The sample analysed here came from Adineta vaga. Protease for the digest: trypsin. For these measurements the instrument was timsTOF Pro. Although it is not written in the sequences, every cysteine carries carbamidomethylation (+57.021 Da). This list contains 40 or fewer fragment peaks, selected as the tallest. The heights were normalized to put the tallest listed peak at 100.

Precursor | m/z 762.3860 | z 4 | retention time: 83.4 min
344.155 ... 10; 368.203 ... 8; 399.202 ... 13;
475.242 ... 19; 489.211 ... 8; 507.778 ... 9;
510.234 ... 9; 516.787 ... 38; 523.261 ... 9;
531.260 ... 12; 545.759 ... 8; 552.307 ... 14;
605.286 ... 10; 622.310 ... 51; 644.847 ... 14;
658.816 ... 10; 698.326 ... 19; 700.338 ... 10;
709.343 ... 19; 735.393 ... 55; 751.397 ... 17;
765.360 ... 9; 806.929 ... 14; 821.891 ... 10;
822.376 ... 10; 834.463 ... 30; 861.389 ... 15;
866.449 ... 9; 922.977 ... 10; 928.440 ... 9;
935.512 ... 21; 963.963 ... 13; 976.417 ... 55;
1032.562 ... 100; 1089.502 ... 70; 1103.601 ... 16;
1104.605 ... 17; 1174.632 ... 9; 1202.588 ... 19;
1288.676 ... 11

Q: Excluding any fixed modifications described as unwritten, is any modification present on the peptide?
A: No, nothing to report.

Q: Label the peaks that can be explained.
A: 475.242 is y3+ +YHR; 622.310 is y4+ +F; 735.393 is y5+ +L; 368.203 is y5++; 834.463 is y6+ +V; 935.512 is y7+ +T; 1032.562 is y8+ +P; 516.787 is y8++; 1103.601 is y9+ +A; 552.307 is y9++; 1174.632 is y10+ +A; 1288.676 is y11+ +N; 644.847 is y11++; 751.397 is y13++ +NV; 922.977 is y16++ +NTQ; 698.326 is b6+; 861.389 is b7+ +Y; 976.417 is b8+ +D; 1089.502 is b9+ +L; 1202.588 is b10+ +L; 658.816 is b11++ +N; 709.343 is b12++ +T; 605.286 is y4-NH3+; 507.778 is y8-H2O++; 700.338 is b12-H2O++; 928.440 is b16-NH3++; 963.963 is b17-NH3++; 344.155 is internal-NTQ; 399.202 is internal-NVNA; 1104.605 is y9+ iso1

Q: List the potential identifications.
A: LNADHFYDLLNTQNVNAAPTVLFYHR, secure, 99%

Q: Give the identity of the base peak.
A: Ion y8+ is the peak at m/z 1032.562: the last 8 residues (PTVLFYHR), charge 1+.

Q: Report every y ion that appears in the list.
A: y3, y4, y5, y6, y7, y8, y9, y10, y11, y13 and y16.

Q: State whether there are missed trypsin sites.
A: No missed cleavages.

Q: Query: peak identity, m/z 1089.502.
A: Identity of m/z 1089.502: b9+ - the first 9 residues (LNADHFYDL), charge 1+.